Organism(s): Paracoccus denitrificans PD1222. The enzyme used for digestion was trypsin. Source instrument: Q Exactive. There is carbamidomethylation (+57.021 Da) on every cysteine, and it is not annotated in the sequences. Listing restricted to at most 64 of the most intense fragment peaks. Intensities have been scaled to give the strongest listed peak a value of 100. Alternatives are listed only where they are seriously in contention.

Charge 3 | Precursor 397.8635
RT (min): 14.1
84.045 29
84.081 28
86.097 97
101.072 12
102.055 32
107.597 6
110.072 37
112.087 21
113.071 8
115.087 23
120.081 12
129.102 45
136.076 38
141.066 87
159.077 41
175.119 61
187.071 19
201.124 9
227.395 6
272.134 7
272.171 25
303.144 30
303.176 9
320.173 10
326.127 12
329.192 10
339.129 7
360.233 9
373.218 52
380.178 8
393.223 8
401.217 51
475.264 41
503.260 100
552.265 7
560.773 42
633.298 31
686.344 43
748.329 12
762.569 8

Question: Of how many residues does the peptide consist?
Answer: Residues: 10.

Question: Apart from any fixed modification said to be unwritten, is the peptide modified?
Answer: Modifications to report: none.

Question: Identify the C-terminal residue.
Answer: R, that is, arginine.

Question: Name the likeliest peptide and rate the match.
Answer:
1) ADYRPTDTPR (0.99)

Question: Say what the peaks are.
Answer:
ion	m/z
imm. R-NH3	112.087
imm. Y	136.076
a2	159.077
y1	175.119
b2	187.071
y2	272.171
y3	373.218
y8++	503.260
y9-NH3++	552.265
y9++	560.773
y6	686.344

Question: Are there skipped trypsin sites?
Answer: Missed sites: 0.

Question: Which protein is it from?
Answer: TonB-dependent receptor (Pden_1171, A1B182), residues 589 to 598.

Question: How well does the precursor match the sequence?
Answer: Calculation gives m/z 397.8633, hence an error of +0.6 ppm.

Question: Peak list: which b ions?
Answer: b2.